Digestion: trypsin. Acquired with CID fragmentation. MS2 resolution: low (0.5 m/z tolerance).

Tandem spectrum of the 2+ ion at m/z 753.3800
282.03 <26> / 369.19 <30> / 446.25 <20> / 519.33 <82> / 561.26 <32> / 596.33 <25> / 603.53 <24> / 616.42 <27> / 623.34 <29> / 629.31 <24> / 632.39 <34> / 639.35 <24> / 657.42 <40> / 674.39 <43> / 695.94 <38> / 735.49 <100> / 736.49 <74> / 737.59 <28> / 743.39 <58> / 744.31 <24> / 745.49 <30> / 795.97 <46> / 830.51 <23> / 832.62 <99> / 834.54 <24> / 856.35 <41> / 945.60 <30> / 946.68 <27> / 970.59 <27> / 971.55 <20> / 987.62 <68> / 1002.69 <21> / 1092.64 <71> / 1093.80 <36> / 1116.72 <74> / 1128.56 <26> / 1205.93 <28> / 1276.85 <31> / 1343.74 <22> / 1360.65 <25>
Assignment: DNALM[+15.9949]LSLLEENK
Est. probability: 0.99
Molecular formula: C63H108N16O24S | Theoretical neutral mass: 1504.7443 Da | Measured neutral mass: 1504.745 Da
Explained peaks: y4 = 519.33, y5 = 632.39, y6 = 745.49, y7 = 832.62, y8 = 945.60, y9 = 1092.64, y10^2+ = 603.53, y11 = 1276.85, y12^2+ = 695.94, b5 = 561.26, b6 = 674.39, b9 = 987.62, b10 = 1116.72, b6-NH3 = 657.42, b7-H2O = 743.39, b9-NH3 = 970.59, b7-H2O M+1 = 744.31, b9-NH3 M+1 = 971.55, y9 M+1 = 1093.80